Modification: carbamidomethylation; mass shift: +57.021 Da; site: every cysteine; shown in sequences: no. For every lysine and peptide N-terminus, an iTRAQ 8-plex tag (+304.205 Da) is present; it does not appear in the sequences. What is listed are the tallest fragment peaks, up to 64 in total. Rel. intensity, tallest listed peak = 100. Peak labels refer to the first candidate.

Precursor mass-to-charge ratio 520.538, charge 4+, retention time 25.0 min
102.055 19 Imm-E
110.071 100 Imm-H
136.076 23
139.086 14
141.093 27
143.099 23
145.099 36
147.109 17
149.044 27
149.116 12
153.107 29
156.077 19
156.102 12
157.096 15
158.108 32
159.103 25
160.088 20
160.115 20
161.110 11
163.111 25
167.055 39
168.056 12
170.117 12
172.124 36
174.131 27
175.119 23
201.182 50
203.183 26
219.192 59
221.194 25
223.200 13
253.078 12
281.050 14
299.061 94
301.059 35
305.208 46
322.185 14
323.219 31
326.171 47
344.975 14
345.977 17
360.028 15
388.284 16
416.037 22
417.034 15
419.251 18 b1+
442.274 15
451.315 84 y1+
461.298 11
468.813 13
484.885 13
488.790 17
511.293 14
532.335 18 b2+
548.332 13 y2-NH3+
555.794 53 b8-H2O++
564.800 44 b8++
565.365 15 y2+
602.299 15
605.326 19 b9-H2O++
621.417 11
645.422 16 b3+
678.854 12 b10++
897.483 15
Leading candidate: NIIHGSDSVESANK
Estimated confidence: 99%
Chemical formula: C74[13C]14H147N25[15N]2O30; Calculated monoisotopic mass: 2078.1218 Da; Explained intensity: 25%; Backbone bonds with an ion: 7 of 13; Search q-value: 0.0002; Observed mass: 2078.123 Da

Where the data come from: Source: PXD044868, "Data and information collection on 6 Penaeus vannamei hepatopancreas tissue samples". Sample origin: Penaeus vannamei. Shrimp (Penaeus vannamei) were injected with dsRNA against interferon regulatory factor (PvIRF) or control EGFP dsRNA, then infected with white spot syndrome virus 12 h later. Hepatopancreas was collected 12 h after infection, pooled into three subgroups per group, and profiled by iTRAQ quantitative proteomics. The sample: material: hepatopancreas; treatment: white spot syndrome virus infection; time: 12 h post infection. Peptides were generated by digestion with trypsin. MS instrument: Q Exactive HF.